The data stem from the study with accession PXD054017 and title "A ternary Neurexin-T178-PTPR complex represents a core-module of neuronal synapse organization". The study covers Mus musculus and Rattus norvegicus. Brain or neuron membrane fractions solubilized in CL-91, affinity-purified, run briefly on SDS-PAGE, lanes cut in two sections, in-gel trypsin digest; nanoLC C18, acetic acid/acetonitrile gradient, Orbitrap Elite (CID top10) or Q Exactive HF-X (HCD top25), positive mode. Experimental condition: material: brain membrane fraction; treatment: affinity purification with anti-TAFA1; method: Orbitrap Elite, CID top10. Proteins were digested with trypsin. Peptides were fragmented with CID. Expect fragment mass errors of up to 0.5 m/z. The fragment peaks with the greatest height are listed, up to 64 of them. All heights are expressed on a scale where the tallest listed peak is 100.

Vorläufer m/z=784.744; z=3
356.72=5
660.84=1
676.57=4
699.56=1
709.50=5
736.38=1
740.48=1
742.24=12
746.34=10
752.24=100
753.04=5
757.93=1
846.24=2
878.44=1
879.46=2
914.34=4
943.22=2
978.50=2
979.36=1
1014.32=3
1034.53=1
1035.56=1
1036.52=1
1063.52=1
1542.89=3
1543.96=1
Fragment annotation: 752.24 prec-H3PO4^3; 742.24 y20^3; 356.72 y6-H3PO4^2; 1542.89 b15; 1014.32 y19-H3PO4^2; 943.22 y17-H3PO4^2; 1543.96 b15+i
Shortlist:
1. KVAAGHELQPLAIVDQRPSS(ph)R (40%)
2. KVAAGHELQPLAIVDQRPS(ph)SR (40%)
3. none of these (20%)
Neutral mass: 2351.210 Da